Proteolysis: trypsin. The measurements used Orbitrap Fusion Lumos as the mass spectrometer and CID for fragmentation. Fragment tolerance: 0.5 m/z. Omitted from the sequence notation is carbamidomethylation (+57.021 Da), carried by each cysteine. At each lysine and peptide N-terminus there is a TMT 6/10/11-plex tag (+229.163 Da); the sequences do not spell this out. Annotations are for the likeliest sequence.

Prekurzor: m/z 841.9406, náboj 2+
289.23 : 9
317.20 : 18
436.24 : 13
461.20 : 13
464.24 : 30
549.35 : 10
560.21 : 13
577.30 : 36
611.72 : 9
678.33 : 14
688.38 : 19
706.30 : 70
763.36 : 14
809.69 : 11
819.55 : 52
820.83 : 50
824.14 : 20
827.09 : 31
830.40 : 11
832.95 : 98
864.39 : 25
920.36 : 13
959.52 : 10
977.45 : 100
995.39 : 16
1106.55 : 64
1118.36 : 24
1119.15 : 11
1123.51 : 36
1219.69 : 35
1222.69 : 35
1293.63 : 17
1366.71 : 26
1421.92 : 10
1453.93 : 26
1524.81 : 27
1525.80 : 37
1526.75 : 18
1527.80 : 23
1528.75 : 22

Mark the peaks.
a1 (289.23), b1 (317.20), a2 (436.24), y4 (461.20), b2 (464.24), a3 (549.35), y5 (560.21), b3 (577.30), a4 (678.33), y6 or b4-H2O (688.38), b4 (706.30), b5 (763.36), y7 (819.55), parent-H2O^2 (832.95), b6 (864.39), y8 (920.36), y9-H2O (959.52), y9 (977.45), b7 (995.39), y10 (1106.55), b8 (1123.51), y11 (1219.69), b9 (1222.69), b10 (1293.63), y12 (1366.71)

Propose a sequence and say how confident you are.
#1 SFLEGTMQVAQSR (0.99)

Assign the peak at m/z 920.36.
Peak at m/z 920.36, assigned y8: the last 8 residues (TMQVAQSR), charge 1+.

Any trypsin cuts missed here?
No, none.

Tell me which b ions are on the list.
b1, b2, b3, b4, b5, b6, b7, b8, b9 and b10.